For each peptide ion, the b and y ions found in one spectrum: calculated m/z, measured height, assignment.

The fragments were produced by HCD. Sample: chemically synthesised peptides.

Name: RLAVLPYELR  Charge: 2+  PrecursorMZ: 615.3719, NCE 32
1073.64 [29] (y9+)
1055.62 [10] (b9+)
960.55 [18] (y8+)
942.54 [85] (b8+)
889.51 [9] (y7+)
813.50 [16] (b7+)
790.45 [11] (y6+)
677.36 [17] (y5+)
553.38 [28] (b5+)
325.72 [8] (b6++)
288.20 [100] (y2+)
175.12 [72] (y1+)

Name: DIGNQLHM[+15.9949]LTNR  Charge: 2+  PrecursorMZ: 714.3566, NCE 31
1199.59 [30] (y10+)
1142.57 [8] (y9+)
1038.50 [9] (b9+)
1028.53 [19] (y8+)
925.42 [8] (b8+)
900.47 [46] (y7+)
787.39 [100] (y6+)
778.38 [28] (b7+)
656.84 [53] (y11++)
650.33 [56] (y5+)
641.33 [18] (b6+)
600.30 [90] (y10++)
571.79 [25] (y9++)
528.24 [28] (b5+)
514.77 [10] (y8++)
503.29 [46] (y4+)
400.18 [22] (b4+)
394.20 [10] (y6++)
390.21 [37] (y3+)
289.16 [16] (y2+)
286.14 [13] (b3+)
229.12 [35] (b2+)
175.12 [24] (y1+)

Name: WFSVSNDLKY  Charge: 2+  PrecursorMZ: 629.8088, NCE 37
1072.53 [20] (y9+)
925.46 [56] (y8+)
838.43 [10] (y7+)
739.36 [30] (y6+)
652.33 [12] (y5+)
538.29 [11] (y4+)
423.26 [26] (y3+)
421.19 [20] (b3+)
334.15 [25] (b2+)
310.18 [100] (y2+)
182.08 [8] (y1+)

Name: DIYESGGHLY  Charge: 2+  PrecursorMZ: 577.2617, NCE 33
925.41 [72] (y8+)
859.36 [1] (b8+)
762.34 [50] (y7+)
633.30 [100] (y6+)
546.27 [22] (y5+)
521.22 [2] (b4+)
489.25 [8] (y4+)
463.21 [4] (y8++)
432.22 [22] (y3+)
392.18 [11] (b3+)
295.17 [6] (y2+)
229.12 [59] (b2+)
182.08 [16] (y1+)